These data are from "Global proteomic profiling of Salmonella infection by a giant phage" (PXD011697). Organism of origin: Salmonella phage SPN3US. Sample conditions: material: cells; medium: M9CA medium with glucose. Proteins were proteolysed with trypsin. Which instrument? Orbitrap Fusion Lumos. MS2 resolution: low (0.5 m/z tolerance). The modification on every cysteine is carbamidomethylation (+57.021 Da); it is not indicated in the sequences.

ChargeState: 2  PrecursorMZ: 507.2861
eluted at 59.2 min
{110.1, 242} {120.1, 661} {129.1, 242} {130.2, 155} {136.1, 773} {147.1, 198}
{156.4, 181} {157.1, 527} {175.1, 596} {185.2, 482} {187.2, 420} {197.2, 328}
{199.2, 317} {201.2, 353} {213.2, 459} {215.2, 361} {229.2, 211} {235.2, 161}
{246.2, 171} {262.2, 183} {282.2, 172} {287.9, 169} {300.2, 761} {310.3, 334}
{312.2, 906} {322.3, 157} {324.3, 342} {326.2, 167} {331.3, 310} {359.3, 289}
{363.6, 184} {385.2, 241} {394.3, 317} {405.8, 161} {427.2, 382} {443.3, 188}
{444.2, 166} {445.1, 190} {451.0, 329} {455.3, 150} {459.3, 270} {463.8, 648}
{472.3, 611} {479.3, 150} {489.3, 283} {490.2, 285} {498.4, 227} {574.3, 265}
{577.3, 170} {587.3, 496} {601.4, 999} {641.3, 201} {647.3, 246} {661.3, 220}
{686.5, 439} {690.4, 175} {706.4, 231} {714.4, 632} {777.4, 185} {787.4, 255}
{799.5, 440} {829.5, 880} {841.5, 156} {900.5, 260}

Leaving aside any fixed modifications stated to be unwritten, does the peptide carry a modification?
No, there is none to report.

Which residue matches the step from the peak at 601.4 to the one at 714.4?
Measured gap 113.0 versus residue mass 113.1: a match to leucine or isoleucine (L/I).

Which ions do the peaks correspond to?
601.4 -> y5, 829.5 -> y7, 300.2 -> b3, 463.8 -> y8++, 714.4 -> y6, 472.3 -> y4, 175.1 -> y1, 157.1 -> a2, 185.2 -> b2, 359.3 -> y3, 385.2 -> a4, 498.4 -> prec-H2O++, 282.2 -> b3-H2O, 246.2 -> y2

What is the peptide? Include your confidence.
SPDIEIIAR (confidence 0.99)

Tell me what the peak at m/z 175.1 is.
m/z 175.1 represents y1, namely the last residue (R), charge 1+.